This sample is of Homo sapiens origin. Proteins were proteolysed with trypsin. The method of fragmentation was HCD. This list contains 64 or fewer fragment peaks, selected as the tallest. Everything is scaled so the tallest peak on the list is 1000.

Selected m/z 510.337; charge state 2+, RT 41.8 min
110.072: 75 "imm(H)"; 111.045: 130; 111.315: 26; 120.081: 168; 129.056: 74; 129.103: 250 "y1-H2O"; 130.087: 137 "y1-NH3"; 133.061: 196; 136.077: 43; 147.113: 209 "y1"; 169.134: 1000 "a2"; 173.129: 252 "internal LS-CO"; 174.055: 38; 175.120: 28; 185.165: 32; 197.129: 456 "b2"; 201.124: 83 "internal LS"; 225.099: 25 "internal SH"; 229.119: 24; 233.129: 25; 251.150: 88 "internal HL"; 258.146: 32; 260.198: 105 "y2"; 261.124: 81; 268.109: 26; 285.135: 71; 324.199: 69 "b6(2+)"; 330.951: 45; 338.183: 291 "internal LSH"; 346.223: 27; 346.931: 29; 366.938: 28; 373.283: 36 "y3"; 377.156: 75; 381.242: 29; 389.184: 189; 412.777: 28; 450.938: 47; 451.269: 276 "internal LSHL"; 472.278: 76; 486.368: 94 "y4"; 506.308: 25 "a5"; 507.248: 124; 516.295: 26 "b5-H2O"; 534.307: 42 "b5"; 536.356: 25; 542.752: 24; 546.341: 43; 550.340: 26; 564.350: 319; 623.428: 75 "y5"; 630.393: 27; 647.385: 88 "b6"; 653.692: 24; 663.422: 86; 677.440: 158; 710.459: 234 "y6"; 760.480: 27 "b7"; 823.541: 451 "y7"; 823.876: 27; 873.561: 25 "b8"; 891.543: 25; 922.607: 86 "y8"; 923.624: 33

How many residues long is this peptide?
Residues: 9.

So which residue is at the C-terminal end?
Residue: lysine (K).

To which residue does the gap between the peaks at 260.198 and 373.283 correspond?
The gap is 113.085, which matches leucine or isoleucine (L/I), residue mass 113.084.

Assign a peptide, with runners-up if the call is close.
PVLSHLLLK, very strong, 99%

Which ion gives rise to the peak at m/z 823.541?
The identity of the m/z 823.541 peak is y7: the last 7 residues (LSHLLLK), charge 1+.

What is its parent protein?
UDP-glucuronosyltransferase 3A1 (UGT3A1, Q6NUS8), residues 235 to 243 (other genes whose proteins hold it: 1).

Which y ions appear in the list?
y1, y2, y3, y4, y5, y6, y7 and y8.

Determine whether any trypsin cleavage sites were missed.
No, none.